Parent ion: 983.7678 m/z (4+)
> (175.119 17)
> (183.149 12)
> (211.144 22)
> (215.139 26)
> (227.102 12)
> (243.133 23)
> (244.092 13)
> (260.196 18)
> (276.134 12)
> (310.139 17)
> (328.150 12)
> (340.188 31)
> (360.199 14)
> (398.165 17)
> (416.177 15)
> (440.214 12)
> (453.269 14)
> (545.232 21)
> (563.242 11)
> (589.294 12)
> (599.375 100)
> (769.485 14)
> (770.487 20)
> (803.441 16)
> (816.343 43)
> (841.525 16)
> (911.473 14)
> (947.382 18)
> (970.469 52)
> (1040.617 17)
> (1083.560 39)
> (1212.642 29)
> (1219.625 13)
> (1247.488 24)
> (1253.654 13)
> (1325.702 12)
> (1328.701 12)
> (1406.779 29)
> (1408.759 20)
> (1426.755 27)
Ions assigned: 175.12 y1 +R, 589.29 y5, 970.47 y8 +PFH, 1406.78 y12, 911.47 y16(2+), 1253.65 y22(2+), 243.13 b2 +EI, 1083.56 b10, 1325.70 b12 +EI, 1426.76 b13 +T, 1408.76 b13-H2O, 215.14 a2, 310.14 internal TPE-H2O, 328.15 internal TPE, 416.18 internal AENT
What it could be:
  EIATIRDQGVEITPETLMIAENTPLILPFHGELDR (highly likely)
Modified residues: none; Chemical formula: C174H283N45O56S; Theoretical neutral mass: 3931.0401 Da; Mass error: +0.5 ppm; Share of listed intensity explained: 38%; Source protein: Adenylosuccinate synthetase (purA, Q5LTU4); Location: 82-116; Protein's organism: Ruegeria pomeroyi; Measured neutral mass: 3931.042 Da; Stretches of unproven order: E1-I2, A3-V10, E11-I12, P14-I19, A20-T23, P24-L27, P28-H30, G31-D34
Likely interfering peptide: ASETGTIADMDALIEALGQDMPEDDGQR [z=3] - 360.20 y3, 816.34 y7, 947.38 y8, 1247.49 y11

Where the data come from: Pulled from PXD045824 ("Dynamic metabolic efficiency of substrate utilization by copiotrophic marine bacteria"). Species in the dataset: Alteromonas macleodii and Ruegeria pomeroyi DSS-3. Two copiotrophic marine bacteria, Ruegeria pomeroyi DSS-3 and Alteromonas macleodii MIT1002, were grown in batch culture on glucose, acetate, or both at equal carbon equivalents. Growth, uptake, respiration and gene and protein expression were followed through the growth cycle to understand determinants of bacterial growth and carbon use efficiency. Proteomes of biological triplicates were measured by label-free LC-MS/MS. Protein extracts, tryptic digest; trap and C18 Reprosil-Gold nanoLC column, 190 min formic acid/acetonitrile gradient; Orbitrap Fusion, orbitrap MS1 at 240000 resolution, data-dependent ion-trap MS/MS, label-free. The sample: strain: DSS-3; material: cells; medium: glucose + acetate. The peptides result from digestion with trypsin. Tandem mass spectra were obtained on Orbitrap Fusion.